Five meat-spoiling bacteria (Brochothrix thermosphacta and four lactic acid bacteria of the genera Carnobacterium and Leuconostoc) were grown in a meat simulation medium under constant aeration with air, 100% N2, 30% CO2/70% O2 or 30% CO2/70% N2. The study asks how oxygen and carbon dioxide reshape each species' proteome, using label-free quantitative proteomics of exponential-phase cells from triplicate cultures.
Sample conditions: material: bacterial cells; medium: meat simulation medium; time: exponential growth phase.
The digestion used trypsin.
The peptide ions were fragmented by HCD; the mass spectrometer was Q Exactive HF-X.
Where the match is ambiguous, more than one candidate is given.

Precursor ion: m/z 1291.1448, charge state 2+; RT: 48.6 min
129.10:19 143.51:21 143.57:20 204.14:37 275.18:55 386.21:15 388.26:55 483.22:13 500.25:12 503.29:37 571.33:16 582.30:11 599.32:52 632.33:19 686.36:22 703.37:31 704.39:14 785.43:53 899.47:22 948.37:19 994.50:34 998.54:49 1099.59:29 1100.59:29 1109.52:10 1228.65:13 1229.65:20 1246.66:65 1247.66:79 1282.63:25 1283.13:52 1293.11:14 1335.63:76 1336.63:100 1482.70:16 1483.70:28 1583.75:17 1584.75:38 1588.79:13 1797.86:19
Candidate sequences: {"KAGENVSVNVTFPEDYQAEDLAGK": "99%"}
Mods: none; Chemical formula: C112H173N29O41; Explained intensity: 88%; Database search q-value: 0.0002; Protein match: Trigger factor (tig, A0A1D2L5E3); Taxon: Brochothrix thermosphacta; Measured neutral mass: 2580.275 Da; Stretches of unproven order: K1-E4, P13-E14, Y16-Q17, G23-K24
Marked peaks: y1-H2O = 129.10, y2 = 204.14, y3 = 275.18, b4 = 386.21, y4 = 388.26, b5-NH3 = 483.22, b5 = 500.25, y5 = 503.29, a6 = 571.33, b6-NH3 = 582.30, b6 = 599.32, y6 = 632.33, b7 = 686.36, y7 = 703.37, b8 = 785.43, b9 = 899.47, y9 = 994.50, b10 = 998.54, b11 = 1099.59, b11 iso1 = 1100.59, y10 = 1109.52, b12-H2O = 1228.65, b12-H2O iso1 = 1229.65, b12 = 1246.66, b12 iso1 = 1247.66, prec-NH3++ = 1282.63, prec-NH3++ iso1 = 1283.13, y12 = 1335.63, y12 iso1 = 1336.63, y13 = 1482.70, y13 iso1 = 1483.70, y14 = 1583.75